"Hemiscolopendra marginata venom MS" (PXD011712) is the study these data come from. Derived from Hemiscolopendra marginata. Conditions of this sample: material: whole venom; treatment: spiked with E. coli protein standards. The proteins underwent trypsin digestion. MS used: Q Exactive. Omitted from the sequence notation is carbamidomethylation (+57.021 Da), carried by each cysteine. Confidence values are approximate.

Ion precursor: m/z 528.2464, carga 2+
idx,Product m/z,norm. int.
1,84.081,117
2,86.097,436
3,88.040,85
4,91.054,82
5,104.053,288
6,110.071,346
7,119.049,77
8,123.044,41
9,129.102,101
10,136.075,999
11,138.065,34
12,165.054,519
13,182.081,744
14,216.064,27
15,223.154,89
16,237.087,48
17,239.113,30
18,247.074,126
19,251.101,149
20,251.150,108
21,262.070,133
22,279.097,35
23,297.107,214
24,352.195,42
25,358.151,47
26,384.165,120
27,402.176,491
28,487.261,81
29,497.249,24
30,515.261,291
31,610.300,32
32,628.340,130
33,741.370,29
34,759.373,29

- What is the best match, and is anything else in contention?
    YTHIIMDY (prob. 99%)

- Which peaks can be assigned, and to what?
  imm. L/I 86.097; imm. D 88.040; imm. M 104.053; imm. H 110.071; imm. Y 136.075; y1 182.081; int. HI-CO 223.154; int. TH 239.113; int. MD 247.074; int. HI 251.150; y2-H2O 279.097; y2 297.107; int. THI 352.195; b3-H2O 384.165; b3 402.176; b4-H2O 497.249; b4 515.261; b5 628.340; b6-H2O 741.370

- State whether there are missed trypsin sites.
  Missed cleavages: none.

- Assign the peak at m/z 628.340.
  The ion b5 accounts for m/z 628.340: the first 5 residues (YTHII), charge 1+.

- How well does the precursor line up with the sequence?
  The m/z should be 528.2470 in theory, so the error is -1.1 ppm.

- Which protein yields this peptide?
  Venom protein (A0A646QE77), residues 73 to 80.